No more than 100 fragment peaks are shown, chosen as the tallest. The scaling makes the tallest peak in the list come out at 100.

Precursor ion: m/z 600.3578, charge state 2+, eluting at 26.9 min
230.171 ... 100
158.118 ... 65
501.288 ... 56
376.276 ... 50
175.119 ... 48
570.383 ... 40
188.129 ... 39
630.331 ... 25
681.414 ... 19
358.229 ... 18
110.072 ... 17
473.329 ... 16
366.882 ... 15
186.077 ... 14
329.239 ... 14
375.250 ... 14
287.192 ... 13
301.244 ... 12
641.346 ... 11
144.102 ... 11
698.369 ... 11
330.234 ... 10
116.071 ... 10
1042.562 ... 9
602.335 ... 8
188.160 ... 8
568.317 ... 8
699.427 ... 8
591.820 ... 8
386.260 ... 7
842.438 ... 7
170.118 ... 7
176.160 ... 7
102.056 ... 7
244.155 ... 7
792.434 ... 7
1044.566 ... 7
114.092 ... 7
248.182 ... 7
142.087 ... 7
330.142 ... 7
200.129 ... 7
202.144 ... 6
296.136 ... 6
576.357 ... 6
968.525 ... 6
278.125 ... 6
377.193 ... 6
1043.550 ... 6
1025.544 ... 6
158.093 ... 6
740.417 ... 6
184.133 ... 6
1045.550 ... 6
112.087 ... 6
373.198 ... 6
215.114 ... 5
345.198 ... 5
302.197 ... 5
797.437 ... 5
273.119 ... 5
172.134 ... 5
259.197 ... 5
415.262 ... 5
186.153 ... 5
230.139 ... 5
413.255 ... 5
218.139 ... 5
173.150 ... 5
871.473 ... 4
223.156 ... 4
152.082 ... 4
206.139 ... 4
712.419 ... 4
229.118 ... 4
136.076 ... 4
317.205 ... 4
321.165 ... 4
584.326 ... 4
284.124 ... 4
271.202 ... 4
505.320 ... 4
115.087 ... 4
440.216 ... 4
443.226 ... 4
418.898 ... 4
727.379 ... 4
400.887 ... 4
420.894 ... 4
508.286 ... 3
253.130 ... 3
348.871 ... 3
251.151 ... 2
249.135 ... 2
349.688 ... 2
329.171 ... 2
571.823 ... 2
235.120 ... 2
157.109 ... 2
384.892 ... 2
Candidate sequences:
#1 [+229.1629]-VGDEPPK[+229.1629] (very strong)
Monoisotopic mass: 1198.6963 Da | Mass error: +3.9 ppm | Bond coverage: 6 of 6
Assigned peaks:
* 376.276 = y1
* 473.329 = y2
* 570.383 = y3
* 699.427 = y4
* 871.473 = y6
* 329.239 = b1
* 386.260 = b2
* 501.288 = b3
* 630.331 = b4
* 727.379 = b5
* 681.414 = y4-H2O
* 301.244 = a1
* 602.335 = a4
* 102.056 = Imm-E
* 230.171 = tag ion

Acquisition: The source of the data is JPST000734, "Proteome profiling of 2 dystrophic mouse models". The biological material was derived from Mus musculus. Sample conditions: strain: C57BL/6 background; material: tibialis anterior muscle; health: mixed: healthy and Duchenne muscular dystrophy models; time: 16 weeks of age; multiplexed genotypes: wild type, mdx, mdx52 (3 mice each); fraction: IEF fraction 40. The sample was digested using trypsin. Peptides were fragmented with HCD and the spectra were recorded on Q Exactive.